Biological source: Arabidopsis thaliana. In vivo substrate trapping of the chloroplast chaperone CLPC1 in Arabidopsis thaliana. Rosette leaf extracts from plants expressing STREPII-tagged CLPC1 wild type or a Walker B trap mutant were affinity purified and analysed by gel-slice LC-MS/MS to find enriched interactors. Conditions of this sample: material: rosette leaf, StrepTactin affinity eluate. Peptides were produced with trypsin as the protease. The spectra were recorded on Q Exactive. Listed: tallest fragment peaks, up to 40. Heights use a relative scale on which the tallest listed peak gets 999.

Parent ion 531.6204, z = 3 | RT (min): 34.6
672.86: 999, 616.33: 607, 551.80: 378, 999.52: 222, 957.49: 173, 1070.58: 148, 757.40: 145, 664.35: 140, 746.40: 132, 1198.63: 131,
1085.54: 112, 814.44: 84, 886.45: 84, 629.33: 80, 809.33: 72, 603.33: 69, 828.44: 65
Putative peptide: TFLEGFRLPGEAQK
Certainty: 90%
PTMs: none
Elemental formula: C73H113N19O21
Theoretical neutral mass: 1591.8358 Da
Precursor error: +2.2 ppm
Share of listed intensity explained: 64%
Cleavages seen: 5 of 13
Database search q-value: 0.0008
Residues whose order the peaks leave open: G5-L8, P9-K14
Labelled peaks:
672.86: 999 [y12^2], 616.33: 607 [y11^2], 551.80: 378 [y10^2], 999.52: 222 [n/a], 957.49: 173 [n/a], 1070.58: 148 [n/a], 757.40: 145 [n/a], 664.35: 140 [y12-NH3^2], 746.40: 132 [y13^2], 1198.63: 131 [n/a],
1085.54: 112 [n/a], 814.44: 84 [n/a], 886.45: 84 [n/a], 629.33: 80 [y6], 809.33: 72 [n/a], 603.33: 69 [n/a], 828.44: 65 [n/a]